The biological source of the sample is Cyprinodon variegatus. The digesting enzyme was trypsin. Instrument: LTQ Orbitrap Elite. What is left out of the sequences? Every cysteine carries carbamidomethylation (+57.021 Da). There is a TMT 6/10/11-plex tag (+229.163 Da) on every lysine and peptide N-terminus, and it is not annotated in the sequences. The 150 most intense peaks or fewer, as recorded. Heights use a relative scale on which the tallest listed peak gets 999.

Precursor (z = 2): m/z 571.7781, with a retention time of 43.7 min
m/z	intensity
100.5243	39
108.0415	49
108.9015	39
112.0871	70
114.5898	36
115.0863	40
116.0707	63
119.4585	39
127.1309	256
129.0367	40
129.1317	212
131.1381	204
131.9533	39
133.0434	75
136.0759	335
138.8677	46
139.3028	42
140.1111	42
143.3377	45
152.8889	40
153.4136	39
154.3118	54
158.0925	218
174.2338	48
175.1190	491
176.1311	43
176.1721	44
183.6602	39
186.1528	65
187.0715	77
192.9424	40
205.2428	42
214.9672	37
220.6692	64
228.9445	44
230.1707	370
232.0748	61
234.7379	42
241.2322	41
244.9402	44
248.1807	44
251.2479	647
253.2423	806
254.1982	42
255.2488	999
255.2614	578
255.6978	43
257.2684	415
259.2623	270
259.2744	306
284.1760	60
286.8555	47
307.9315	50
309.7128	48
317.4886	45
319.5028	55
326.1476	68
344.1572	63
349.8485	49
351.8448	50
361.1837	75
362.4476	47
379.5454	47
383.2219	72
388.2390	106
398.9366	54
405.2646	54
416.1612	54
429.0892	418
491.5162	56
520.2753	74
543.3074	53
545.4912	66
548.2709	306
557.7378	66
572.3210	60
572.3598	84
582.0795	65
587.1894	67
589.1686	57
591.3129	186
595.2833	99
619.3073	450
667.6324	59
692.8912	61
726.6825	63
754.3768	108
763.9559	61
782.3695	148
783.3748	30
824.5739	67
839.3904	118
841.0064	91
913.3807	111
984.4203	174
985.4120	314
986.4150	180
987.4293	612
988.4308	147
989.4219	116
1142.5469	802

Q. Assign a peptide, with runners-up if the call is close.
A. GTCAYGER
Estimated confidence: 98%
Other candidates: none in contention

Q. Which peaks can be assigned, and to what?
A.
* 175.1190 = y1
* 361.1837 = y3
* 595.2833 = y5
* 388.2390 = b2
* 548.2709 = b3
* 619.3073 = b4
* 782.3695 = b5
* 839.3904 = b6
* 158.0925 = y1-NH3
* 344.1572 = y3-NH3
* 520.2753 = a3
* 591.3129 = a4
* 754.3768 = a5
* 1142.5469 = precursor
* 112.0871 = immonium R-NH3
* 133.0434 = immonium C(cam)
* 136.0759 = immonium Y
* 230.1707 = tag ion
* 127.1309 = reporter
* 129.1317 = reporter
* 131.1381 = reporter
* 783.3748 = b5 iso1

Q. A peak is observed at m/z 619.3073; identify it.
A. What appears at m/z 619.3073 is b4, namely the first 4 residues (GTCA), charge 1+.

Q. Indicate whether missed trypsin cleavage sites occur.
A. It has none.